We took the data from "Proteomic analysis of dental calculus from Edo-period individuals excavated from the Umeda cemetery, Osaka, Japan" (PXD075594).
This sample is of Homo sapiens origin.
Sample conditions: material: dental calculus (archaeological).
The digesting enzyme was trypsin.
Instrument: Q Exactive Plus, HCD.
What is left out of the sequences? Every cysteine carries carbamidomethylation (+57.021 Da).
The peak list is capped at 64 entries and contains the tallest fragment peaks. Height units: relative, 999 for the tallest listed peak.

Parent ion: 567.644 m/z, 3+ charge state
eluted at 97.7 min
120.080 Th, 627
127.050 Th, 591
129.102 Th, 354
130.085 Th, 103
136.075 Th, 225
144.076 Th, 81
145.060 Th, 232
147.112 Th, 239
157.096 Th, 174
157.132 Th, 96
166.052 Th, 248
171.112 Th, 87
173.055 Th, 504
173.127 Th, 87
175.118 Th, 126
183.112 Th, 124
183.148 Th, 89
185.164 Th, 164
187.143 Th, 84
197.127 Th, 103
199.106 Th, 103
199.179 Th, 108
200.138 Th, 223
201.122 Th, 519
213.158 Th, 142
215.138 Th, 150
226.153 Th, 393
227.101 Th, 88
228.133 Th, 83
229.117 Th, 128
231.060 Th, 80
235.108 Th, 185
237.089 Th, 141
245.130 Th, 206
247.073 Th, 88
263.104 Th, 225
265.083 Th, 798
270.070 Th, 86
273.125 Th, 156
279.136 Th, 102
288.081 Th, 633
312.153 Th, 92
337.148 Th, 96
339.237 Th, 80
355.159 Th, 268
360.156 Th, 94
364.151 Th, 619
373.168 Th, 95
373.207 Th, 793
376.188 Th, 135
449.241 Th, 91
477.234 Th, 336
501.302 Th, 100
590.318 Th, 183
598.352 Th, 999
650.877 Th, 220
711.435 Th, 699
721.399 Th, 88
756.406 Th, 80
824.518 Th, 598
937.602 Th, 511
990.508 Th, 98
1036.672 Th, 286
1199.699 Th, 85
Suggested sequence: GDDITM[Dioxidation]VLILPKPEK
Probability: 90%
Competing matches: none
Modifications: dioxidation on M6 | Chemical formula: C75H129N17O25S | Share of listed intensity explained: 49% | Bond coverage: 12 of 14 | Source protein: Antithrombin-III (SERPINC1, P01008) | Measured neutral mass: 1699.910 Da
Ions assigned:
147.112: y1
373.207: y3
501.302: y4
598.352: y5
711.435: y6
824.518: y7
937.602: y8
1036.672: y9
1199.699: y10
650.877: y11++
173.055: b2
288.081: b3
129.102: y1-H2O
130.085: y1-NH3
270.070: b3-H2O
145.060: a2
339.237: int(LPK)
364.151: int(TM[Dioxidation]V)
376.188: int(M[Dioxidation]VL)
477.234: int(ITM[Dioxidation]V)